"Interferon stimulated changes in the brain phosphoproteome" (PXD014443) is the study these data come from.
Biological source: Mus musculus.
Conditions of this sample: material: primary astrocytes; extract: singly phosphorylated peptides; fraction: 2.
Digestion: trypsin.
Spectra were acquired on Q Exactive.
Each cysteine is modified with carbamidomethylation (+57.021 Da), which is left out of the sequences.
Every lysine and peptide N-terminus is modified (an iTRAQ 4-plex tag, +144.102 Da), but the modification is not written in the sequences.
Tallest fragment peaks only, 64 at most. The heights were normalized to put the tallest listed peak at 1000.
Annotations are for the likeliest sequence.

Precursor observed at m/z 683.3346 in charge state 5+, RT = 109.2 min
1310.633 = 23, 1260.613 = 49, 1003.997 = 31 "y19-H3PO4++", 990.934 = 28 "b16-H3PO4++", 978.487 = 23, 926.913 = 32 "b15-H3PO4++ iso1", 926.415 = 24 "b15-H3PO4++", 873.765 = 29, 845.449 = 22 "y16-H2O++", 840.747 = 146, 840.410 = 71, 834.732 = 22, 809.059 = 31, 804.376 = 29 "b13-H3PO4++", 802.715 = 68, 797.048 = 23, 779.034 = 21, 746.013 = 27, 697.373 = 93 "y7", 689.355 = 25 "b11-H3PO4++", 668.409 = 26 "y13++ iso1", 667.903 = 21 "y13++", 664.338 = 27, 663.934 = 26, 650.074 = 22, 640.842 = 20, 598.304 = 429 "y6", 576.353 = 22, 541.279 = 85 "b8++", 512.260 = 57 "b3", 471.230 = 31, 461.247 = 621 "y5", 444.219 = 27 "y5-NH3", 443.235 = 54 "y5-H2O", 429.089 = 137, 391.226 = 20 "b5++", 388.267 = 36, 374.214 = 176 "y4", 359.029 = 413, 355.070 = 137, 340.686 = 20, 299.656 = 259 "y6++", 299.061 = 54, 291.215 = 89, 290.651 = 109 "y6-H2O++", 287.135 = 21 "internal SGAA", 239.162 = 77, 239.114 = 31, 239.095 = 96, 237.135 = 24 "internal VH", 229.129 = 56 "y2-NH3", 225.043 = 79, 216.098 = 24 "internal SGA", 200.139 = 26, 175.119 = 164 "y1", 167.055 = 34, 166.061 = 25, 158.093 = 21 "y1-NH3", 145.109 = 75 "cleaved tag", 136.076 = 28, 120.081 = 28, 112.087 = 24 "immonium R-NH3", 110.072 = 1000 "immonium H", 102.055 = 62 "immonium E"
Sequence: THELRQGDNIS(+79.97)DDEDEVRVALVVHSGAAR
Confidence: fairly confident
Modifications: phosphorylation on S11 | Mass error: +2.2 ppm | Intensity explained: 65% | Residues the ladder does not order: T1-E3, L4-R5, Q6-D8, N9-E16, V17-V22, G26-A28